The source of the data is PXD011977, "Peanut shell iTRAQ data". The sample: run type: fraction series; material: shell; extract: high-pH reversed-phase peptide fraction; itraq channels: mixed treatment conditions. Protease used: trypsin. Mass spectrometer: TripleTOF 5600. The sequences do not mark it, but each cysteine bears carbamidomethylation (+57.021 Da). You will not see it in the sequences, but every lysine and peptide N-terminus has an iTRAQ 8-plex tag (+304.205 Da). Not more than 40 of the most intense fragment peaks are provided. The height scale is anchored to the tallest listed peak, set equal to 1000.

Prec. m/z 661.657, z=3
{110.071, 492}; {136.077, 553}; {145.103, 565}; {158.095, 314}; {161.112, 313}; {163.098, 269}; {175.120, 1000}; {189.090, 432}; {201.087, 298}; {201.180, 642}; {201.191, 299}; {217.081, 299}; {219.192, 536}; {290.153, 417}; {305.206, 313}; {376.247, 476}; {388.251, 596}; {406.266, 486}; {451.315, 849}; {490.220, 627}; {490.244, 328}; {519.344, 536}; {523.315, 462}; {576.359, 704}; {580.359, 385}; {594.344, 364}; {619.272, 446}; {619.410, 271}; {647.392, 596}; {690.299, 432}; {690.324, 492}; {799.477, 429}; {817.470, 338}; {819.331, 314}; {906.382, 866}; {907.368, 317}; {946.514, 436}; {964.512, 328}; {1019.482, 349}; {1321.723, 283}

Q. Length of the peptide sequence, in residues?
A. Number of residues: 16.

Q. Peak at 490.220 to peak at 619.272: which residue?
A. The separation is 129.052, consistent with glutamate (E) at residue mass 129.043.

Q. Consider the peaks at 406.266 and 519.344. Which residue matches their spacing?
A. The spacing comes out at 113.078. That corresponds to leucine or isoleucine (L/I), residue mass 113.084.

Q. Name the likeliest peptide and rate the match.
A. TIGATSEISEAEAEDR
Estimated probability: 0.99
Competing matches: none

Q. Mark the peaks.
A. y1 175.120; y4 490.220; y5 619.272; y6 690.299; y8 906.382; y9 1019.482; b1 406.266; b2 519.344; b3 576.359; b4 647.392; b7 964.512; y1-NH3 158.095; b6-H2O 817.470; b7-H2O 946.514; a4 619.410; int(EA) 201.087; int(SE) 217.081

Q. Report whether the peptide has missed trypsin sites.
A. It has none.

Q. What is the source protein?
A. DUF7906 domain-containing protein (Ahy_A05g023431, A0A445D3H3), residues 448 to 463.

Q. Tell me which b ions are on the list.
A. b1, b2, b3, b4 and b7.

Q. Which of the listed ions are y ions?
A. y1, y4, y5, y6, y8 and y9.